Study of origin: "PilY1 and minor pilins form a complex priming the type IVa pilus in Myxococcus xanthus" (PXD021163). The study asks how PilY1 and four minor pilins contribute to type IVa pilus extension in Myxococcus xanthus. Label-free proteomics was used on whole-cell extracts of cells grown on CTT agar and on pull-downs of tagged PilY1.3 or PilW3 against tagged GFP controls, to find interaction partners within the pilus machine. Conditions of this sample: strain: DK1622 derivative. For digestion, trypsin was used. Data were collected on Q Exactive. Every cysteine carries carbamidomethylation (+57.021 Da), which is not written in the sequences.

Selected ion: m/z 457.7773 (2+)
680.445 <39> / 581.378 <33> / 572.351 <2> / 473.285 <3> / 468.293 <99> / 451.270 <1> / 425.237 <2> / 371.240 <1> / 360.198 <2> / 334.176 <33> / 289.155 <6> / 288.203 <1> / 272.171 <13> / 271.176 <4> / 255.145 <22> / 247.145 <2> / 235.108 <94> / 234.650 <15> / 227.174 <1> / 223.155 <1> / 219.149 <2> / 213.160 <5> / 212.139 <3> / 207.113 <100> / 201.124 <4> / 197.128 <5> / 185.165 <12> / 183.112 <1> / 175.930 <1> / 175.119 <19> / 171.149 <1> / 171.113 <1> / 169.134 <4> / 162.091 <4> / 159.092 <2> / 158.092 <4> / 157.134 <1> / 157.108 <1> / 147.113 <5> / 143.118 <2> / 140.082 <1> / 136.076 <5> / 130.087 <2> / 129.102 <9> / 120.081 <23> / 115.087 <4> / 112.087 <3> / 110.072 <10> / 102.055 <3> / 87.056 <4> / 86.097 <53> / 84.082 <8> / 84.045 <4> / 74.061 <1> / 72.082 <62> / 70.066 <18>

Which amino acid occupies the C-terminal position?
R = arginine.

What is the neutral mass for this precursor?
A neutral mass of 913.540 Da follows from (m/z − 1.00728) × 2.

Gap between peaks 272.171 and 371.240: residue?
Subtraction gives 99.069, which matches the residue mass of valine (V) (99.068).

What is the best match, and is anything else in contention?
SFVLPVPR
Estimated confidence: 0.99
Other contenders: none close

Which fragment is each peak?
207.113: a2
468.293: y4
235.108: b2
72.082: imm(V)
86.097: imm(L/I)
680.445: y6
581.378: y5
334.176: b3
120.081: imm(F)
255.145: y2-NH3
175.119: y1
70.066: imm(P)
234.650: y4++
272.171: y2
185.165: int. VL-CO
213.160: int. VL
197.128: int. PV
158.092: y1-NH3
169.134: int. PV-CO
112.087: imm(R-NH3)
219.149: int. FV-CO
247.145: int. FV
451.270: y4-NH3
371.240: y3
157.108: y1-H2O

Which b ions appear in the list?
b2 and b3.

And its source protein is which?
Aerotolerance regulator N-terminal domain-containing protein (MXAN_6612, Q1CXZ3), residues 330 to 337.